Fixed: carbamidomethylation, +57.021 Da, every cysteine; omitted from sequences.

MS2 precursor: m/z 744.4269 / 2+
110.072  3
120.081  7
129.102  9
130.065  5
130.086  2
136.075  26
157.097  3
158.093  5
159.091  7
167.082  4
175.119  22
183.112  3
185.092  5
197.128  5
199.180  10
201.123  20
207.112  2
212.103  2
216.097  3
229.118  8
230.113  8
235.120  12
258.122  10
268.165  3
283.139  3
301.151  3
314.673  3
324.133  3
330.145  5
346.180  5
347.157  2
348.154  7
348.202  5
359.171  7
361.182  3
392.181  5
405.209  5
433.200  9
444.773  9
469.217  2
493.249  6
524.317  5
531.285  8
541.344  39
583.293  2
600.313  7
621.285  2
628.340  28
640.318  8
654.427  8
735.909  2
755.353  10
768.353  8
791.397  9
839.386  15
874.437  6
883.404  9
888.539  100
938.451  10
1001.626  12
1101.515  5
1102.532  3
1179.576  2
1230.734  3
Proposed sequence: WATQLPHIPVAVR
Posterior probability: 99%
Lower-ranked matches: none close
Modifications: none | Calculated monoisotopic mass: 1486.8409 Da | Precursor error: -1.1 ppm | Intensity explained: 50% | Cleavages seen: 7 of 12 | From protein: Protein PTHB1 (BBS9, Q3SYG4) | Residues: 322-334 | Residues the ladder does not order: W1-A2, P6-H7, P9-V12
Peak identities:
m/z 888.54: y8
m/z 541.34: y5
m/z 175.12: y1
m/z 235.12: int(PH)
m/z 1001.63: y9
m/z 258.12: b2
m/z 444.77: y8++
m/z 654.43: y6
m/z 230.11: int(TQ)
m/z 159.09: Imm-W
m/z 600.31: b5
m/z 359.17: b3
m/z 197.13: int(PV)
m/z 524.32: y5-NH3
m/z 348.20: int(LPH)
m/z 158.09: y1-NH3
m/z 1230.73: y11
m/z 283.14: int(ATQ-H2O)
m/z 110.07: Imm-H
m/z 268.17: int(PVA)
m/z 301.15: int(ATQ)
m/z 469.22: b4-H2O
m/z 212.10: int(TQ-H2O)
m/z 735.91: prec-NH3++

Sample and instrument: The material is from Homo sapiens. Digestion enzyme: trypsin. For these spectra the fragmentation method was HCD.